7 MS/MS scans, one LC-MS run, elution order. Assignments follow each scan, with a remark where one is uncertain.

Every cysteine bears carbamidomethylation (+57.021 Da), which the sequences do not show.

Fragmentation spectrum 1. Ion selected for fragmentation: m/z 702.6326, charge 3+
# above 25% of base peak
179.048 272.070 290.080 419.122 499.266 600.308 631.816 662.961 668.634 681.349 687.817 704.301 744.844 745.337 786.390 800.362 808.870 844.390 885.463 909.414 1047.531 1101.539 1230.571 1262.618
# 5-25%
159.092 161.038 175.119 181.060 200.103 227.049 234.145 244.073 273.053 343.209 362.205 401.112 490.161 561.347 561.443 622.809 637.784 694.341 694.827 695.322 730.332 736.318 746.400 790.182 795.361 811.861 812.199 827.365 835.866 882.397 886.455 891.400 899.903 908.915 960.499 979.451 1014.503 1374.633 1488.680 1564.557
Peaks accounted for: {"786.390": "y6", "600.308": "y5", "290.080": "b2", "800.362": "y14-17^2", "744.844": "y13^2", "1101.539": "y9", "885.463": "y7", "272.070": "b2-18", "499.266": "y4", "844.390": "y15^2", "909.414": "y16^2 13C", "419.122": "b3", "687.817": "y12^2", "808.870": "y14^2", "1230.571": "y10", "200.103": "internal-AQ", "401.112": "b3-18", "1014.503": "y8", "736.318": "y13-17^2", "899.903": "y16-18^2", "908.915": "y16^2", "1374.633": "y12", "1488.680": "y13", "362.205": "y3", "234.145": "y2", "273.053": "b2-17", "159.092": "imm W", "490.161": "b4", "835.866": "y15-17^2"}
Call: CQ[Deamidated]EAQNGSESEVWTHQSK (0.99)

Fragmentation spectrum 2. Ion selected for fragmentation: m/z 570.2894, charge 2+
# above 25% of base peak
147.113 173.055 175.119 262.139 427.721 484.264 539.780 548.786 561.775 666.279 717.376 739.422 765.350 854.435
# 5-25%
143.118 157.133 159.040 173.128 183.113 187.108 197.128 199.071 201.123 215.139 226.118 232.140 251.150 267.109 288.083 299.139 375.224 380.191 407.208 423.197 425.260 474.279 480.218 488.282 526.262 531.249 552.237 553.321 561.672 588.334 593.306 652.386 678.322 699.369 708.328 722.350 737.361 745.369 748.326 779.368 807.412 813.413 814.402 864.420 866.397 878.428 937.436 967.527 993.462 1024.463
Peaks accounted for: {"427.721": "y7^2", "717.376": "y6", "262.139": "y2", "854.435": "y7", "765.350": "b6", "147.113": "y1", "484.264": "y8^2", "173.055": "b1", "561.775": "precursor-17^2", "666.279": "b5", "588.334": "y5", "375.224": "y3", "423.197": "b3", "552.237": "b4", "251.150": "internal-LH", "993.462": "b8", "699.369": "y6-18", "737.361": "a6", "380.191": "internal-LHE", "748.326": "b6-17", "480.218": "internal-HENV", "967.527": "y8", "267.109": "internal-HE", "878.428": "b7"}
Call: [Carbamyl]-ELHENVLDK (0.99)

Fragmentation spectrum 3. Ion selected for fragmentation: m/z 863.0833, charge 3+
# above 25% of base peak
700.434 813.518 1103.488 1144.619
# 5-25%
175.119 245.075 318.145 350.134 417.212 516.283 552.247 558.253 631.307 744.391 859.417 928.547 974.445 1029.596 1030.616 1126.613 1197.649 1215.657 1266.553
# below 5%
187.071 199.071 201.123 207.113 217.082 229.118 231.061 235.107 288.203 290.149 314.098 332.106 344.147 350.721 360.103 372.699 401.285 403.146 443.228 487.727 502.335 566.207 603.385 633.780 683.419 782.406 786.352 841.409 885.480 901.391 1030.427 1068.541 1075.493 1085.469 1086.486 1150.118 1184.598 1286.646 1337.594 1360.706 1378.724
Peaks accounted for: {"700.434": "y6", "1144.619": "y10", "813.518": "y7", "928.547": "y8", "1215.657": "y11", "1029.596": "y9", "245.075": "internal-DE", "175.119": "y1", "1126.613": "y10-18", "350.134": "internal-YAD", "1197.649": "y11-18", "350.721": "y6^2", "403.146": "internal-ADTD", "217.082": "internal-DT", "288.203": "y2", "603.385": "y5", "1360.706": "y12-18", "1378.724": "y12", "360.103": "internal-DDE", "401.285": "y3", "314.098": "internal-DTD-18", "344.147": "internal-DLD", "235.107": "internal-AY", "201.123": "internal-DL-28", "187.071": "internal-AD", "231.061": "internal-DD", "229.118": "internal-DL", "502.335": "y4", "207.113": "internal-AY-28", "199.071": "internal-DT-18", "332.106": "internal-DTD"}
Call: [Acetyl]-M[Oxidation]AYVVDLDDEYADTDIPTTLIR (0.90)

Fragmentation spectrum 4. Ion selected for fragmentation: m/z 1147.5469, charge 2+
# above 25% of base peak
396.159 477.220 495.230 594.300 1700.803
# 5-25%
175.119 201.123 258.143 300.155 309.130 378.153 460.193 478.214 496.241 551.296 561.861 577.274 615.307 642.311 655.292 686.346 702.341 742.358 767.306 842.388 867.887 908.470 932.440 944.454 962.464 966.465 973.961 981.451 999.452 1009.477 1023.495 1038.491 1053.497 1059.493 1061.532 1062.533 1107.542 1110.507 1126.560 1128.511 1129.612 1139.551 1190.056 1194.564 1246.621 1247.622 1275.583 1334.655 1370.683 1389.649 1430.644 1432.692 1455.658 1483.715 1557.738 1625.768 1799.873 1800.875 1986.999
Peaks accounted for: {"1700.803": "y15", "594.300": "b5", "477.220": "b4-18", "495.230": "b4", "396.159": "b3", "1800.875": "y16 13C", "642.311": "y6", "1799.873": "y16", "999.452": "y9", "478.214": "b4-17", "1275.583": "y11", "1128.511": "y10", "378.153": "b3-18", "309.130": "b2", "1053.497": "y19-17^2", "842.388": "y15-17^2", "577.274": "b5-17", "1110.507": "y10-18", "981.451": "y9-18"}
Call: [Carbamyl]-QHSVVPSQIFELEDGTSSYK (0.90)

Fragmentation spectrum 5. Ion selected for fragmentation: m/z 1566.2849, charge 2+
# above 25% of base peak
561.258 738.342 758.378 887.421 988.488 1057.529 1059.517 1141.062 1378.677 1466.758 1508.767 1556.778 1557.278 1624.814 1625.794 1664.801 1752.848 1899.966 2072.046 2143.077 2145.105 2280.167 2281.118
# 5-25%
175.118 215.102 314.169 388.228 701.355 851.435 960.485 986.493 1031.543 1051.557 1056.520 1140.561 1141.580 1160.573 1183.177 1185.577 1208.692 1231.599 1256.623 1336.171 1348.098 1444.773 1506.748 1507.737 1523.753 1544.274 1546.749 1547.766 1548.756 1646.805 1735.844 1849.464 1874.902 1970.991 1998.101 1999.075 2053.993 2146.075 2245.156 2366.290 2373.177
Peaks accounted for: {"1466.758": "y14", "1557.278": "precursor-17^2", "758.378": "y7", "1624.814": "y16", "2143.077": "y21", "988.488": "b8", "1141.062": "y22^2 13C", "2072.046": "y20", "1059.517": "b9", "2145.105": "b20", "1899.966": "y18", "2280.167": "y22", "738.342": "b6", "1556.778": "precursor-18^2", "1057.529": "y10", "887.421": "y8", "1664.801": "b15", "1378.677": "b12", "2373.177": "b22", "701.355": "y6", "1185.577": "y11", "175.118": "y1", "851.435": "b7", "1160.573": "b10", "1970.991": "y19", "986.493": "y9", "1140.561": "y22^2", "1646.805": "b15-18", "1506.748": "b13", "314.169": "b3", "388.228": "y3", "1231.599": "b11", "1256.623": "y12", "2053.993": "y20-18", "215.102": "b2", "1735.844": "y17-17", "1547.766": "b14-17 13C", "1546.749": "b14-17"}
Call: DVVFNYLHATAFQGTPLAQAVEGPSENVR as its M+1 isotope (0.90)

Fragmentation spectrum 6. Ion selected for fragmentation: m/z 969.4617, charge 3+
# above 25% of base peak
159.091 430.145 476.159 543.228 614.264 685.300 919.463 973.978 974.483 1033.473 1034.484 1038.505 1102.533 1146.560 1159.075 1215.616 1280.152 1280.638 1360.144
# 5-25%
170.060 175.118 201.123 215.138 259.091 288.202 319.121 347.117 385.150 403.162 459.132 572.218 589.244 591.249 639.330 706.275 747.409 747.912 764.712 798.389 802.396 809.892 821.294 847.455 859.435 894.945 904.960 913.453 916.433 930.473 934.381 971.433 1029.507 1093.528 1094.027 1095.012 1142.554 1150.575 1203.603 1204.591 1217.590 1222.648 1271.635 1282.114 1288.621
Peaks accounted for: {"1159.075": "y20^2", "1102.533": "y19^2", "1280.152": "y22^2", "1038.505": "y18^2", "974.483": "y17^2 13C", "159.091": "imm W", "919.463": "y7", "1215.616": "y21^2", "973.978": "y17^2", "476.159": "b3", "1034.484": "y8", "1360.144": "y23^2", "1094.027": "y19-17^2", "347.117": "b2", "809.892": "y13^2", "894.945": "y15^2", "1271.635": "y22-17^2", "403.162": "internal-CEL", "259.091": "internal-EE", "930.473": "y16^2", "175.118": "y1", "288.202": "y2", "1150.575": "y20-17^2", "1093.528": "y19-18^2", "859.435": "y14^2", "589.244": "b4", "319.121": "a2", "1029.507": "y18-18^2"}
Call: WCELLQESAAVGREELDWTTNELR as its M+1 isotope (0.90)

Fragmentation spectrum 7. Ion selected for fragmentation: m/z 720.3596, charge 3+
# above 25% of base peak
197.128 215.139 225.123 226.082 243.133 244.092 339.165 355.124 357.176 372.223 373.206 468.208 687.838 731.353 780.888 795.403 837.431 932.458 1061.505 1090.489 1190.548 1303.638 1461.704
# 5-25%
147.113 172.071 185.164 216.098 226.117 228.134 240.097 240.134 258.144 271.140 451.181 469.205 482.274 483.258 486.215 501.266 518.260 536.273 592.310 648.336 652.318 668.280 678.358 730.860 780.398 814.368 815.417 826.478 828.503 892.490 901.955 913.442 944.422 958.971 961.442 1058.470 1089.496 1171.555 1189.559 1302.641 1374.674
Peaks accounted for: {"215.139": "a2", "731.353": "y12^2", "244.092": "internal-NE", "780.888": "y13^2", "339.165": "b3-18", "357.176": "b3", "1190.548": "y9", "468.208": "b4-18", "372.223": "y3", "1461.704": "y12", "932.458": "y7", "837.431": "y14^2", "243.133": "b2", "1061.505": "y8", "795.403": "y6", "225.123": "b2-18", "1303.638": "y10", "687.838": "y11^2", "226.082": "internal-NE-18", "228.134": "internal-LN", "652.318": "y10^2", "648.336": "y5", "226.117": "internal-PQ", "216.098": "internal-NE-28", "958.971": "y16^2", "147.113": "y1", "258.144": "y2-17", "1374.674": "y11", "901.955": "y15^2", "501.266": "y4", "483.258": "y4-18", "486.215": "b4"}
Call: ELNELVSAIEEHFFQ[Deamidated]PQK (0.55); alternatively ELNELVSAIEEHFFQPQ[Deamidated]K (0.40)
These differ only in where the modification sits.

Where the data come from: In terms of species, the sample is from Homo sapiens. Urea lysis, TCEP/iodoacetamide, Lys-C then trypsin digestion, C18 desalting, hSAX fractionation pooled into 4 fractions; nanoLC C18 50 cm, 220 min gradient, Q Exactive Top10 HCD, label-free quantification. Sample details: strain: NB4; material: cells; medium: RPMI-1640; method: label-free nanoLC-MS/MS, Q Exactive, Top10 HCD. The enzyme used for digestion was trypsin. Precursor fragmentation: HCD.